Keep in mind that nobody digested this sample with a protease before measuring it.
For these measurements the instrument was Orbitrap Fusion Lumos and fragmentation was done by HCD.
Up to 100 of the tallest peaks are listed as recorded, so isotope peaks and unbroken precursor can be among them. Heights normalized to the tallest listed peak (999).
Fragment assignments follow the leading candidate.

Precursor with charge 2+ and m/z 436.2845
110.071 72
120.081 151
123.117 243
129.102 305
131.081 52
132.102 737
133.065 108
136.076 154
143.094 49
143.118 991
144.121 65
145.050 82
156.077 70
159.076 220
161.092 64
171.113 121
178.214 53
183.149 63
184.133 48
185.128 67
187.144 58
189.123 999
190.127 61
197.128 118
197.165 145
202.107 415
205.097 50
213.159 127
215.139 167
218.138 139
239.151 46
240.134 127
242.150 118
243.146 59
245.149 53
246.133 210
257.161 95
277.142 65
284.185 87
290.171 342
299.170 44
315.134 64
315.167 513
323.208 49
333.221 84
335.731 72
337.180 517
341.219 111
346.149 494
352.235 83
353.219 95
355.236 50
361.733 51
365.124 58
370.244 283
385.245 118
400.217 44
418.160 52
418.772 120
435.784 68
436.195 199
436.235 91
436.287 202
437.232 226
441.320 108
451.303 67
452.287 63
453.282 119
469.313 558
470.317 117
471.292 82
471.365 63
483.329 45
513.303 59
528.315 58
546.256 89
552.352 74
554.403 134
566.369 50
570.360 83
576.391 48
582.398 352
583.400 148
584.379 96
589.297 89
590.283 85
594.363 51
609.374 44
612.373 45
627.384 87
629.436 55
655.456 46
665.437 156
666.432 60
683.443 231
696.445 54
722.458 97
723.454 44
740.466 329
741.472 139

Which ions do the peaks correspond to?
y1 +I (132.102), y2 +G (189.123), y3 +T (290.171), b2 +KQ (257.161), b3 +I (370.244), b4 +V (469.313), b5 +L (582.398), b6 +T (683.443), b7 +G (740.466), y2-H2O (171.113), y4-H2O (385.245), b2-H2O (239.151), b2-NH3 (240.134), b3-H2O (352.235), b3-NH3 (353.219), b4-H2O (451.303), b4-NH3 (452.287), b6-H2O (665.437), b6-H2O²⁺ (333.221), b7-H2O (722.458), b7-H2O²⁺ (361.733), a4 (441.320), a5 (554.403), parent²⁺ (436.287), internal-QIV (341.219), y2 isotope (190.127), b4 isotope (470.317), b5 isotope (583.400), b7 isotope (741.472)

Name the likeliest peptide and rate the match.
KQIVLTGI (high)